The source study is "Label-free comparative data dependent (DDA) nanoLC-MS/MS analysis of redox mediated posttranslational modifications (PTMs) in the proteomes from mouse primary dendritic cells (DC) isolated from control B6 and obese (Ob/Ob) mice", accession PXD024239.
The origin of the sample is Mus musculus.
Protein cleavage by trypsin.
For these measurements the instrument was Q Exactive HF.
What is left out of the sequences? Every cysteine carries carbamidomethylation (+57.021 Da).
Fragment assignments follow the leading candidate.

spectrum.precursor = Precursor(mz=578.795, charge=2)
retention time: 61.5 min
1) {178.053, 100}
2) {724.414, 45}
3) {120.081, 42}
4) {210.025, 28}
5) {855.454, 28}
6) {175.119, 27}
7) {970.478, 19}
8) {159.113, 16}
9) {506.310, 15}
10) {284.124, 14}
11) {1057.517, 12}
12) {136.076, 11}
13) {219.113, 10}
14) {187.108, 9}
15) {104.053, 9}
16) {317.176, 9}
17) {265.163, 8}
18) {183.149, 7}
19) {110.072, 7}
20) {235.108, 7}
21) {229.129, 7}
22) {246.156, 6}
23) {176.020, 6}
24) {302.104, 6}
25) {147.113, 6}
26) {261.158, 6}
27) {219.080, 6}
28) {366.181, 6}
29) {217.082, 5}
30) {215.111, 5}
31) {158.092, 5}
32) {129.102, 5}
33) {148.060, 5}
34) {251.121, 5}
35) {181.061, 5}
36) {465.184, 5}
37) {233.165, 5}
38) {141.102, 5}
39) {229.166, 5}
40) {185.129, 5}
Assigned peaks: 175.119 y1 | 246.156 y2 | 506.310 y4 | 724.414 y6 | 855.454 y7 | 970.478 y8 | 1057.517 y9 | 187.108 b2 | 158.092 y1-NH3 | 229.129 y2-NH3 | 284.124 b3-H2O | 159.113 a2 | 185.129 internal-IA | 219.113 internal-FA | 233.165 internal-FI-CO | 261.158 internal-FI | 366.181 internal-FAF | 465.184 internal-DMFA | 104.053 immonium M | 120.081 immonium F
Proposed peptides:
  VSDMFAFIAR - 99%
Mods: none
Molecular formula: C53H81N13O14S
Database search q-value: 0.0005
Source protein: Prolyl endopeptidase (Prep, Q9QUR6)
Position in protein: 693-702
Observed mass: 1155.575 Da